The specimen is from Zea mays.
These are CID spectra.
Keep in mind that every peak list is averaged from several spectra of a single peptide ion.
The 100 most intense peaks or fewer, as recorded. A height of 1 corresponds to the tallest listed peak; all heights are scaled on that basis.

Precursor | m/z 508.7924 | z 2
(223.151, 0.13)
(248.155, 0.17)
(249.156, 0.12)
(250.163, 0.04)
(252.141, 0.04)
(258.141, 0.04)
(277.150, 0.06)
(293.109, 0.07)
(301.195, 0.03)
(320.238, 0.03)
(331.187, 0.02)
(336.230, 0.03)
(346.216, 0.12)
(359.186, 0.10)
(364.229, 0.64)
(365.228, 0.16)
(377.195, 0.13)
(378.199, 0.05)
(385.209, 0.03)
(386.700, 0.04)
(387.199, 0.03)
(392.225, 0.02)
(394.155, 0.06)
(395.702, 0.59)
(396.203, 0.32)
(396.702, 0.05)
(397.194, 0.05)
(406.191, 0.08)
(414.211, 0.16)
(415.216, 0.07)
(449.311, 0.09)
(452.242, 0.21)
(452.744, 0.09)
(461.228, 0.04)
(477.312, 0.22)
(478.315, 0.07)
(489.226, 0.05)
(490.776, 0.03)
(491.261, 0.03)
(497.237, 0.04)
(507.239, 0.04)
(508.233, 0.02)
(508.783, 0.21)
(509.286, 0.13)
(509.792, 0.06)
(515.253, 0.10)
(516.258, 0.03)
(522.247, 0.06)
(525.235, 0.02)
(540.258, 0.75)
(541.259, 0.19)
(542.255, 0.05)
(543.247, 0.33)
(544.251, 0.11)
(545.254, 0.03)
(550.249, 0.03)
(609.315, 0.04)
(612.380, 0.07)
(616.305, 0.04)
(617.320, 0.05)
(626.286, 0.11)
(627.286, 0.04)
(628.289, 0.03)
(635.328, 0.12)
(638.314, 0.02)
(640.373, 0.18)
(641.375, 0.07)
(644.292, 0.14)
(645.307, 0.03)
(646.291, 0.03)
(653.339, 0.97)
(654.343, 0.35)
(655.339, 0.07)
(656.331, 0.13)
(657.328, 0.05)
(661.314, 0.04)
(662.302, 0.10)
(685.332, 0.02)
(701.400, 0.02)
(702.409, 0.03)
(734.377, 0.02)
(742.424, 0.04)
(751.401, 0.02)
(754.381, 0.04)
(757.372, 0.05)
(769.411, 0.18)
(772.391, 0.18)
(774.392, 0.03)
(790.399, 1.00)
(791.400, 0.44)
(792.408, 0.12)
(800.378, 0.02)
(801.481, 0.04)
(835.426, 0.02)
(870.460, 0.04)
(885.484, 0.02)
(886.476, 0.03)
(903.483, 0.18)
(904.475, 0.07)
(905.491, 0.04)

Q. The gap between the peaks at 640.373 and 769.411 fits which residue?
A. Gap 129.038: glutamate (E), residue mass 129.043.

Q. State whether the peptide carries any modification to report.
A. None to report.

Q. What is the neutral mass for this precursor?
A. 1015.570 Da, obtained as 2 × (m/z − 1.00728).

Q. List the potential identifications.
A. LLHLYETK
Posterior probability: 99%

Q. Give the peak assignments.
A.
| m/z | ion |
|---|---|
| 790.40 | y6 |
| 653.34 | y5 |
| 540.26 | y4 |
| 364.23 | b3 |
| 395.70 | y6²⁺ |
| 791.40 | y6 isotope |
| 654.34 | y5 isotope |
| 543.25 | HLYE internal |
| 396.20 | y6²⁺ isotope |
| 477.31 | b4 |
| 452.24 | y7²⁺ |
| 508.78 | precursor²⁺ |
| 541.26 | y4 isotope |
| 640.37 | b5 |
| 769.41 | b6 |
| 772.39 | y6-H2O |
| 903.48 | y7 |
| 248.16 | y2 |
| 414.21 | HLY internal |
| 365.23 | b3 isotope |
| 377.20 | y3 |
| 509.29 | precursor²⁺ isotope |
| 249.16 | LY-CO internal |
| 635.33 | y5-H2O |
| 792.41 | y6 2nd isotope |
| 346.22 | b3-H2O |
| 544.25 | HLYE internal isotope |
| 359.19 | y3-H2O |
| 449.31 | a4 |
| 452.74 | y7²⁺ isotope |
| 406.19 | LYE internal |
| 478.32 | b4 isotope |
| 904.48 | y7 isotope |
| 415.22 | HLY internal isotope |
| 293.11 | YE internal |
| 655.34 | y5 2nd isotope |
| 641.38 | b5 isotope |
| 612.38 | a5 |
| 522.25 | y4-H2O |
| 509.79 | precursor²⁺ 2nd isotope |
| 394.16 | YET internal |
| 277.15 | LY internal |
| 542.26 | y4 2nd isotope |
| 378.20 | y3 isotope |
| 396.70 | y6²⁺ 2nd isotope |
| 905.49 | y7 2nd isotope |
| 507.24 | LYET internal |
| 250.16 | LY-CO internal isotope |
| 870.46 | b7 |
| 386.70 | y6-H2O²⁺ |
| 387.20 | y6-H2O²⁺ isotope |
| 336.23 | a3 |
| 385.21 | b6²⁺ |
| 545.25 | HLYE internal 2nd isotope |
| 751.40 | b6-H2O |

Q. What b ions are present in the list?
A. b3, b4, b5, b6 and b7.

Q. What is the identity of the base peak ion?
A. m/z 790.399 represents y6, namely the last 6 residues (HLYETK), charge 1+.

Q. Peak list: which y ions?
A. y2, y3, y4, y5, y6 and y7.

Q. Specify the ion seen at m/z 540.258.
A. The peak at m/z 540.258 belongs to y4, i.e. the last 4 residues (YETK), charge 1+.